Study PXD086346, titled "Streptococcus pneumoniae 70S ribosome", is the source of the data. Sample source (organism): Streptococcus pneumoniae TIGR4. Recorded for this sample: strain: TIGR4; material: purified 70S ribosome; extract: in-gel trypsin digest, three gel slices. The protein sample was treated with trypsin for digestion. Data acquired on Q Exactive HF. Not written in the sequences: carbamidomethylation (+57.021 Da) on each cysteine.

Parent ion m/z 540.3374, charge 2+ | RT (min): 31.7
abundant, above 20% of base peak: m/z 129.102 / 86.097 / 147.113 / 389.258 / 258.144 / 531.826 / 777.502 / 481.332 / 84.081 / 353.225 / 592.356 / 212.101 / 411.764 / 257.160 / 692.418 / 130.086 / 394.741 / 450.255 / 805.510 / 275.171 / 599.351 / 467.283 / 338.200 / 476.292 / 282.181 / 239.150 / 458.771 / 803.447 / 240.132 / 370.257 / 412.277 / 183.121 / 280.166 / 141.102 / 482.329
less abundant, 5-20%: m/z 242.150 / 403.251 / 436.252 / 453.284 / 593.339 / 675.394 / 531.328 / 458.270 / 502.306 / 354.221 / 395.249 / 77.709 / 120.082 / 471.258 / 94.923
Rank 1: [Delta:H(2)C(2)]-RAVKPNLQK
Estimated probability: 80%
Precursor neutral mass: 1078.660 Da
Explained peaks: 84.081 immonium K-NH3 | 86.097 immonium L/I | 129.102 y1-H2O | 130.086 y1-NH3 | 147.113 y1 | 183.121 b1 | 212.101 int(PN) | 242.150 int(LQ) | 257.160 y2-H2O | 258.144 y2-NH3 | 275.171 y2 | 338.200 b6-NH3++ | 353.225 b3 | 394.741 b7-NH3++ | 403.251 b7++ | 453.284 int(KPNL) | 458.771 b8-NH3++ | 467.283 b8++ | 481.332 b4 | 502.306 y4 | 531.328 p-H2O++ | 531.826 p-NH3++ | 599.351 y5 | 675.394 b6-NH3 | 692.418 b6 | 777.502 a7 | 805.510 b7